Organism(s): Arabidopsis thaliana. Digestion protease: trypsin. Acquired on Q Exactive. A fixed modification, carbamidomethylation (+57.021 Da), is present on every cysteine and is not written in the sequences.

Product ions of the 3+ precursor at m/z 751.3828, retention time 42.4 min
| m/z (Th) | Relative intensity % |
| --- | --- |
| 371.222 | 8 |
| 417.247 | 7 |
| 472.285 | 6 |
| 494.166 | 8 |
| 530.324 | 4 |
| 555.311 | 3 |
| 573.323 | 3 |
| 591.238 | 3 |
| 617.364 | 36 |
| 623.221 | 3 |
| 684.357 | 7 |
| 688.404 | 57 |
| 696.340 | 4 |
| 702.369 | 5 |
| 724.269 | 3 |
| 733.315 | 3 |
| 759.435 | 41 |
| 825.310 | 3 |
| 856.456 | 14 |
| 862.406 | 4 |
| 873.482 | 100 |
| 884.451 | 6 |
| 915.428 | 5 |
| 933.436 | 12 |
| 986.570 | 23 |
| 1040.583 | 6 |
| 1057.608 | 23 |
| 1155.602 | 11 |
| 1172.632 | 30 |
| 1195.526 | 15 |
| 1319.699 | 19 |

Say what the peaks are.
873.48 y8 | 688.40 y6 | 759.44 y7 | 617.36 y5 | 1172.63 y11 | 986.57 y9 | 1057.61 y10 | 1319.70 y12 | 1195.53 b11 | 856.46 y8-NH3 | 933.44 b9 | 1155.60 y11-NH3 | 371.22 b4 | 417.25 y3 | 684.36 b7-H2O | 1040.58 y10-NH3 | 472.29 b5 | 702.37 b7 | 915.43 b9-H2O | 862.41 b8 | 530.32 y4 | 573.32 b6 | 555.31 b6-H2O

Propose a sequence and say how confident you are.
{"VTAVTTECAFDALNAASLLER": "confident"}

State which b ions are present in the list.
b4, b5, b6, b7, b8, b9 and b11.

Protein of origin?
Alanine--tRNA ligase (ALATS, P36428), residues 794 to 814 (not unique: other genes encoding it, 4).

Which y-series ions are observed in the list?
y3, y4, y5, y6, y7, y8, y9, y10, y11 and y12.

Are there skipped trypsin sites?
No, none.